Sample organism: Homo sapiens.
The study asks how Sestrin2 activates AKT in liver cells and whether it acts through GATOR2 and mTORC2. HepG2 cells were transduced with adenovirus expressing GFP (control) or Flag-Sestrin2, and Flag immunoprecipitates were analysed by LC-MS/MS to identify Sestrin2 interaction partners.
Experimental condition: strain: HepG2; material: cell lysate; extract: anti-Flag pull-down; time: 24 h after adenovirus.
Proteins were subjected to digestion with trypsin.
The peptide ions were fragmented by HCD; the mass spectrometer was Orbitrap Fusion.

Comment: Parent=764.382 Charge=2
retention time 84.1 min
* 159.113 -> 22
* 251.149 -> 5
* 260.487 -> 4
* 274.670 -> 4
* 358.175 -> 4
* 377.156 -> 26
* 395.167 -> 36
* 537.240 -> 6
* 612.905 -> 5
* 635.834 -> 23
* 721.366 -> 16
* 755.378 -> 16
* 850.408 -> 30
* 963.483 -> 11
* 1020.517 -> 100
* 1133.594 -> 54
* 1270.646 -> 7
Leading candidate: EQHLGLEALMSSGR
Confidence: 99%
Modifications: none
Organism: Homo sapiens
Specificity: one end was not made by the enzyme
Order not shown by the fragments: E1-Q2, A8-L9, M10-R14
Identified fragments: y5 537.240 | y7 +AL 721.366 | y8 +E 850.408 | y9 +L 963.483 | y10 +G 1020.517 | y11 +L 1133.594 | y12 +H 1270.646 | y12++ 635.834 | b3 +EQH 395.167 | b3-H2O 377.156 | p-H2O++ 755.378 | int(HL) 251.149